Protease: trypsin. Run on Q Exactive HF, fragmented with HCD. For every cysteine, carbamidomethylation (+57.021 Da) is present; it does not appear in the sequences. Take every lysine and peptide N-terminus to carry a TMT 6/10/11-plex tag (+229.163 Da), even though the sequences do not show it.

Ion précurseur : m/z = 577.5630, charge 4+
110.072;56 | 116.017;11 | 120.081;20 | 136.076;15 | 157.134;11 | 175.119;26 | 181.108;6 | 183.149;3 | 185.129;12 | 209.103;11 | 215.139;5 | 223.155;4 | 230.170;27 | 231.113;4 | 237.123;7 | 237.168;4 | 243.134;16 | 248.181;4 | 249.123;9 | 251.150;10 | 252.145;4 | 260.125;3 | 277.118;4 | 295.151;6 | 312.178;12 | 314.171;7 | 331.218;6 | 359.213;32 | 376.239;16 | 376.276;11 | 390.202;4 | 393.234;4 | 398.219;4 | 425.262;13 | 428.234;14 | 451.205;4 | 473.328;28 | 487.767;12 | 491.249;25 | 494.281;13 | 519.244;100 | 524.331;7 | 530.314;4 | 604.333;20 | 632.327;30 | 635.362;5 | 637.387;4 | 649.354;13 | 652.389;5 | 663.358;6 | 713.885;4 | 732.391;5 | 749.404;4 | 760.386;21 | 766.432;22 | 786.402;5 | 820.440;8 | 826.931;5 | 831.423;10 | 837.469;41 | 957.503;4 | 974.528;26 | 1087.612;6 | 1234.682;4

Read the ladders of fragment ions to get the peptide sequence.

The 4+ precursor ion, m/z 577.5630, has neutral mass 2306.223 Da.

We read the y series from the C-terminus, starting from water plus a proton (19.018):
y1 175.119: +156.101 = R
y2 312.178: +137.059 = H
y3 425.262: +113.084 = L/I
y4 524.331: +99.069 = V
y5 652.389: +128.058 = Q
y6 766.432: +114.043 = N
y7 837.469: +71.037 = A
y8 974.528: +137.059 = H
y9 1087.612: +113.084 = L/I
y10 1234.682: +147.070 = F
Going from the last y ion to the whole peptide (MH+): 1072.55 = an open gap

b ions read from the N-terminal end; the starting point is a proton (1.007):
b1 359.213: +358.206 = E with the terminal +229.16
b2 519.244: +160.031 = C(+57.02)
b3 632.327: +113.083 = L/I
b4 760.386: +128.059 = Q
b5 831.423: +71.037 = A

From b 831.423, y 1234.682 and the neutral mass: 242.13 = a gap, perhaps E + L/I

So far the sequence reads ECLQA<242.13>FLHANQVLHR, with masses in place of the unread parts. L is written for L/I.

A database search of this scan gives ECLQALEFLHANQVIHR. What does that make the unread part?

Gap 242.13 -> LE (242.127)
Its calculated mass is 2306.216 Da, and the precursor gives 2306.223.

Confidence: 0.99
Fragment assignments: imm(H) at 110.072, imm(F) at 120.081, AL-CO internal at 157.134, y1 at 175.119, HA-CO internal at 181.108, AL internal at 185.129, HA internal at 209.103, LE-CO internal at 215.139, LH-CO internal at 223.155, intact tag at 230.170, LE internal at 243.134, EF-CO internal at 249.123, LH internal at 251.150, EF internal at 277.118, y2-NH3 at 295.151, y2 at 312.178, ALE internal at 314.171, a1 at 331.218, b1 at 359.213, LEF internal at 390.202, FLH internal at 398.219, y3 at 425.262, HANQ internal at 451.205, y8 2+ at 487.767, a2 at 491.249, b2 at 519.244, y4 at 524.331, a3 at 604.333, b3 at 632.327, y5-NH3 at 635.362, y5 at 652.389, a4 at 732.391, y6-NH3 at 749.404, b4 at 760.386, y6 at 766.432, y7-NH3 at 820.440, b5 at 831.423, y7 at 837.469, y8-NH3 at 957.503, y8 at 974.528, y9 at 1087.612, y10 at 1234.682